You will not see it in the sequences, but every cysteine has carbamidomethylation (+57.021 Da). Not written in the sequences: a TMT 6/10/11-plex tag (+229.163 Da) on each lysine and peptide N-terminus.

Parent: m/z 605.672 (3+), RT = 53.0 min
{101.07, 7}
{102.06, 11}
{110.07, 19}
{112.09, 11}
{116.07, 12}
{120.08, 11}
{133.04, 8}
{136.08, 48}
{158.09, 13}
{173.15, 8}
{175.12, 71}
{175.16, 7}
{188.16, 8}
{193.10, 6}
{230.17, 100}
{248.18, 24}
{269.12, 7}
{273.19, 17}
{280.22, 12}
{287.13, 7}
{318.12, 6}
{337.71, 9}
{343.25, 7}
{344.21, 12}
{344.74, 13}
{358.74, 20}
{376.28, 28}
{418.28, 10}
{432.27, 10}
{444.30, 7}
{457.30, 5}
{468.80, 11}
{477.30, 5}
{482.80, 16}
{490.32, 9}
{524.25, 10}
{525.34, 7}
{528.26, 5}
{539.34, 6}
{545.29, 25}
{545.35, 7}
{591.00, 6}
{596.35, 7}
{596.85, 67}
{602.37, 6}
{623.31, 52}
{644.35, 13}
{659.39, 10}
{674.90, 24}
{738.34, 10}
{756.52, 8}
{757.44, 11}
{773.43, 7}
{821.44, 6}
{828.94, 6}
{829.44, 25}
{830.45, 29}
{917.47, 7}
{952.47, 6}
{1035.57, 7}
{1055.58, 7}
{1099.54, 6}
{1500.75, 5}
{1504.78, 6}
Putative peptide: KEFTIDVGYER
Confidence: 99%
Mods: only the fixed ones; Chemical formula: C77[13C]8H133N17[15N]2O24; Cleavages seen: 8 of 10; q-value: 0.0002; Order not fixed by the main ion series: K1-E2, Y9-E10
Ion assignments:
102.06: Imm-E
112.09: Imm-R-NH3
120.08: Imm-F
136.08: Imm-Y
158.09: y1-NH3
175.12: y1
230.17: cleaved tag
287.13: y2-NH3
358.74: b2^2
432.27: b3^2
482.80: b4^2
524.25: y4
539.34: b5^2
596.85: b6^2
623.31: y5
674.90: b8^2
738.34: y6
952.47: y8
1099.54: y9

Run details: Species of origin: Oreochromis niloticus niloticus. The sample: fraction: 10. Cleavage enzyme: trypsin. The mass spectrometer used was Q Exactive, with HCD as the fragmentation method.